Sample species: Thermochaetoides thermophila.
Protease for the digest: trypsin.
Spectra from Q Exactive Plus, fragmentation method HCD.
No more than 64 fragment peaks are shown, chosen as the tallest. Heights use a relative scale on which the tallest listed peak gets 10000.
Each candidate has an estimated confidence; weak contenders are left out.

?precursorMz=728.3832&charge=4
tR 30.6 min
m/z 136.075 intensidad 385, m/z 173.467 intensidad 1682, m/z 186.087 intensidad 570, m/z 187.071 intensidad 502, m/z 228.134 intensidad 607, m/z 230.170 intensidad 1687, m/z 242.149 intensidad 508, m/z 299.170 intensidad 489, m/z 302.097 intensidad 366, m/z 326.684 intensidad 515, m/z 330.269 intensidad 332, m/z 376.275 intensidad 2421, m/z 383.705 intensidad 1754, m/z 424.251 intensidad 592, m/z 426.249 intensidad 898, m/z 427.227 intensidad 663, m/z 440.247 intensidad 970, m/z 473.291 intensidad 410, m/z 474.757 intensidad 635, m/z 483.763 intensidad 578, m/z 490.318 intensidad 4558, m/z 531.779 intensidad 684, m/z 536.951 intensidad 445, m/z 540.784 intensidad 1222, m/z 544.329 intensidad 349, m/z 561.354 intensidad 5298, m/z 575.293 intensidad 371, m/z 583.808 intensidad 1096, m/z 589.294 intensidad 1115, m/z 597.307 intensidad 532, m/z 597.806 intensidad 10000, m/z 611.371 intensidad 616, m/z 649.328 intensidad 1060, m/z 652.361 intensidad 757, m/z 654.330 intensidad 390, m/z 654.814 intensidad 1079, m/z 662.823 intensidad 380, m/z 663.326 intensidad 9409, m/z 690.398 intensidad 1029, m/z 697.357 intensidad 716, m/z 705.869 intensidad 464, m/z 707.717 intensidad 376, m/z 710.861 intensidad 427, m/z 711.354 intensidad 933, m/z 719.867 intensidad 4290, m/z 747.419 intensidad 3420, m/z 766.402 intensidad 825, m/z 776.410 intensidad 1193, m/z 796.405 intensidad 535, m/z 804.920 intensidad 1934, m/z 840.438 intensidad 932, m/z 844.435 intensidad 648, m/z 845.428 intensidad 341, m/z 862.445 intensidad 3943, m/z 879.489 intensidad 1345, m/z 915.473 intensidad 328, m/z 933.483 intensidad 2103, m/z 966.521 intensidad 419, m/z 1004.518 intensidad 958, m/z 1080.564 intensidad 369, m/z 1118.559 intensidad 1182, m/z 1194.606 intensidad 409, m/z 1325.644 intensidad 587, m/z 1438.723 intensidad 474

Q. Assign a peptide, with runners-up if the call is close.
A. (tmt)-GHLDNISNNMLIGAINAAN(deam)GEANK(tmt)
Confidence: 99%

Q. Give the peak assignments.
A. int(NA) (186.09), int(AN(deam)) (187.07), int(NI) (228.13), cleaved tag (230.17), int(IGA) (242.15), int(AIN) (299.17), int(N(deam)GE) (302.10), b4^2+ (326.68), y1 (376.28), b5^2+ (383.71), b2 (424.25), b6^2+ (440.25), y2-NH3 (473.29), b7-H2O^2+ (474.76), b7^2+ (483.76), y2 (490.32), b8-H2O^2+ (531.78), b8^2+ (540.78), y3-NH3 (544.33), y3 (561.35), b9-NH3^2+ (589.29), b9^2+ (597.81), b4 (652.36), b10-NH3^2+ (654.81), b10^2+ (663.33), y4 (690.40), b11-H2O^2+ (710.86), b11-NH3^2+ (711.35), b11^2+ (719.87), y5 (747.42), b5 (766.40), b12^2+ (776.41), b13-NH3^2+ (796.41), b13^2+ (804.92), b14^2+ (840.44), y6-H2O (844.44), y6 (862.45), b6 (879.49), y7-H2O (915.47), y7 (933.48), b7 (966.52), y8 (1004.52), b8 (1080.56), y9 (1118.56), b9 (1194.61), b10 (1325.64), b11 (1438.72)

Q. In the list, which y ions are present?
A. y1, y2, y3, y4, y5, y6, y7, y8 and y9.

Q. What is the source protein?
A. Aconitate hydratase, mitochondrial (CTHT_0048840, G0SB45, Chaetomium thermophilum), residues 592 to 615.